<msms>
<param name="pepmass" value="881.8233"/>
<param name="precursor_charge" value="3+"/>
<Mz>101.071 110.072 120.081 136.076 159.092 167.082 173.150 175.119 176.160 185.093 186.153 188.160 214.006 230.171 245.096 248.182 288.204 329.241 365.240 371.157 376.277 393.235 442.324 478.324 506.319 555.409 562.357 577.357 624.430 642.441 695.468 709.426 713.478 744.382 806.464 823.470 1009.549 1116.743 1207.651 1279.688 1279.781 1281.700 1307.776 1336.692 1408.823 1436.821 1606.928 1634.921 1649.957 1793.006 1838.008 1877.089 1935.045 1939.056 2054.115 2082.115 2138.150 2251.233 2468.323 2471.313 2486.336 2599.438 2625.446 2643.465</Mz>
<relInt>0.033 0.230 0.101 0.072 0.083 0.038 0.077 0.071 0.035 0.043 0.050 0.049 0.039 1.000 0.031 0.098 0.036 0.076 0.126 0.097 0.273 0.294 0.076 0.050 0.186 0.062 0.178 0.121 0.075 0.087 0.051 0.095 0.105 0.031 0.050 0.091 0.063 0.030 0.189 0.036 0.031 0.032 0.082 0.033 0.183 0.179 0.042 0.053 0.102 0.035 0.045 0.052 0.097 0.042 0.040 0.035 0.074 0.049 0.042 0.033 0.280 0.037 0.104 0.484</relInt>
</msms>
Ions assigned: y1 = 376.277 | y2 = 562.357 | y3 = 709.426 | y4 = 823.470 | y5 = 1009.549 | y7 = 1207.651 | y8 = 1336.692 | y11 = 1838.008 | y12 = 1939.056 | y14 = 2138.150 | y15 = 2251.233 | b1 = 393.235 | b2 = 506.319 | b3 = 577.357 | b5 = 806.464 | b8 = 1307.776 | b9 = 1436.821 | b11 = 1634.921 | b13 = 1935.045 | b14 = 2082.115 | a1 = 365.240 | a2 = 478.324 | a8 = 1279.781 | a9 = 1408.823 | a11 = 1606.928 | a14 = 2054.115 | precursor = 2643.465 | Imm-Q = 101.071 | Imm-F = 120.081 | Imm-Y = 136.076 | Imm-W = 159.092 | tag ion = 230.171
ID: [+229.1629]-YLAQTSGK[+229.1629]EPTWNFWK[+229.1629], almost certain
Modified residues: a TMT 6/10/11-plex tag on the N-terminus, a TMT 6/10/11-plex tag on K8 and a TMT 6/10/11-plex tag on K16
Monoisotopic mass: 2642.4465 Da
Precursor error: +0.6 ppm
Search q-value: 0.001
Organism: Homo sapiens
Observed mass: 2642.448 Da
Stretches of unproven order: S6-K8, P10-T11

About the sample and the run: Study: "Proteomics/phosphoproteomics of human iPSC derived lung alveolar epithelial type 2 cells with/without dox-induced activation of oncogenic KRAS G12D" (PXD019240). The sample is from Homo sapiens. Conditions of this sample: strain: iPSC line with NKX2-1 GFP and SFTPC tdTomato reporters; material: iPSC-derived alveolar epithelial type 2 cells; genotype: doxycycline-inducible KRAS G12D in AAVS1; extract: whole proteome; tmt mix: doxycycline vs vehicle. The proteins underwent trypsin digestion. The instrument in this experiment was Q Exactive HF-X. Processing: isotope clusters collapsed and converted to charge 1; other peaks left as measured.